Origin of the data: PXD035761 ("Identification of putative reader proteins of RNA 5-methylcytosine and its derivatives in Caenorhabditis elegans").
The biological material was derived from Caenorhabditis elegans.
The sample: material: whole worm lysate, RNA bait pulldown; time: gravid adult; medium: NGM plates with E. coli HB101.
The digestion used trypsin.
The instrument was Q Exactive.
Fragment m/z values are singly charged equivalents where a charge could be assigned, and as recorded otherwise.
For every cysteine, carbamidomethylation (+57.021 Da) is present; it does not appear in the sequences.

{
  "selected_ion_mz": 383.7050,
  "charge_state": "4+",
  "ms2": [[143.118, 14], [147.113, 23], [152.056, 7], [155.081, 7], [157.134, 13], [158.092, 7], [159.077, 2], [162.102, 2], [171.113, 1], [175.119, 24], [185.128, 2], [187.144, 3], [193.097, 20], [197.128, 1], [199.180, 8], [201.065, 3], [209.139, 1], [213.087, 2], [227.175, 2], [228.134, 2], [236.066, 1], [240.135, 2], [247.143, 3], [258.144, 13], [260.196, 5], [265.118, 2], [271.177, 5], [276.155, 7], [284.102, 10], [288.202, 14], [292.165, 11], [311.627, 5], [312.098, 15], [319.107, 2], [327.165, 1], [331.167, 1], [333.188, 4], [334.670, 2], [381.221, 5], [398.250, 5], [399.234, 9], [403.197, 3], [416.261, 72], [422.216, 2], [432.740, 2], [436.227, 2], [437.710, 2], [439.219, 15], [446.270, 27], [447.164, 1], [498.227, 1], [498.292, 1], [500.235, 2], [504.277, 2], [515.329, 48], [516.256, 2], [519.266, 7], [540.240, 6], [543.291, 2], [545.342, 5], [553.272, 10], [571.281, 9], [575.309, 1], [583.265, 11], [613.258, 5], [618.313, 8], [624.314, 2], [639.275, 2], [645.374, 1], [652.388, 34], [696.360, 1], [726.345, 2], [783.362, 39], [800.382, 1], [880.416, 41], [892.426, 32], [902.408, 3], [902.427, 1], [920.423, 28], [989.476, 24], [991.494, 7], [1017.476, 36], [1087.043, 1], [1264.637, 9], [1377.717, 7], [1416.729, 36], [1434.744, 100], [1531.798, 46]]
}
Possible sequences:
- PGLDREPDHVQLR (99%)
Mods: none; Elemental formula: C65H106N22O21; Mass error: +0.4 ppm; Explained intensity: 58%; Protein match: Regulator of nonsense transcripts 1 (smg-2, O76512); Observed mass: 1530.791 Da; Order taken from the database: R5-E6, P7-D8
Fragment annotation: {"143.118": "int(GL-CO)", "155.081": "b2", "158.092": "y1-NH3", "171.113": "int(GL)", "175.119": "y1", "213.087": "int(PD)", "228.134": "int(VQ)", "271.177": "y2-NH3", "288.202": "y2", "334.670": "b6++", "398.250": "y3-H2O", "399.234": "y3-NH3", "416.261": "y3", "422.216": "y10+++", "432.740": "y7++", "498.227": "int(DREP)", "500.235": "b9-H2O++", "515.329": "y4", "575.309": "y9++", "624.314": "y10-NH3++", "652.388": "y5", "880.416": "b8", "989.476": "a9", "1017.476": "b9", "1264.637": "y10", "1377.717": "y11", "1416.729": "y12-H2O", "1434.744": "y12", "1531.798": "precursor"}